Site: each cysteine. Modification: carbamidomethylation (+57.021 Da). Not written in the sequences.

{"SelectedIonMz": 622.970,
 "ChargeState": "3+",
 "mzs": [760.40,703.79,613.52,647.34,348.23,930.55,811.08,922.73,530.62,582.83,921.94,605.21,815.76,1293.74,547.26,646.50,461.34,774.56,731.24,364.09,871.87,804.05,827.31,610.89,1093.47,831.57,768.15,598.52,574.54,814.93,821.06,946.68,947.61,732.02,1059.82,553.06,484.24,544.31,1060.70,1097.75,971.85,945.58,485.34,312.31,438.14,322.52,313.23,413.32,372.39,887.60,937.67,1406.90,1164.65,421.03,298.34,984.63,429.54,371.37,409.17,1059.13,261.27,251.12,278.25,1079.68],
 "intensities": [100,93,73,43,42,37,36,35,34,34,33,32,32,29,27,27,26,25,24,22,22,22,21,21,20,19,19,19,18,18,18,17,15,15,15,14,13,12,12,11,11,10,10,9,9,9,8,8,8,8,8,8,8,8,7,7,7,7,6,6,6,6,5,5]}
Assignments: {"261.27": "y2", "348.23": "y3", "461.34": "y4", "484.24": "b5-H2O", "547.26": "b10++", "574.54": "y5", "582.83": "b11++", "598.52": "y10++", "647.34": "b12++", "703.79": "b13++ or y6", "760.40": "b14++", "774.56": "y7", "804.05": "b15++", "930.55": "b9", "937.67": "y8", "1093.47": "b10", "1164.65": "b11", "1293.74": "b12", "1406.90": "b13"}
ID: TPTDSGLEEYAEILSNK
Confidence in the match: 99%
PTMs: none | Theoretical neutral mass: 1865.8895 Da | Source protein: Uncharacterized protein (NWMN_1324, A0A0H3KGE4) | Residues: 72-88 | Protein's organism: Staphylococcus aureus | Observed mass: 1865.888 Da

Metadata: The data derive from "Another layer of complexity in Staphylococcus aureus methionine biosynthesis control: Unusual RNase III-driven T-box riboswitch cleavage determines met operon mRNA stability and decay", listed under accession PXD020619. The sample was prepared from Staphylococcus aureus subsp. aureus str. Newman. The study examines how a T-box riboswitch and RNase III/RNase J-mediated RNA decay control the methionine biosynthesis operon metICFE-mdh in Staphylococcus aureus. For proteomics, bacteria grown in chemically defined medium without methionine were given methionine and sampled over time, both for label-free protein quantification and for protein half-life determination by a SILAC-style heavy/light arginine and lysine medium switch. Digestion enzyme: trypsin. Fragment m/z values are accurate only to about 0.5.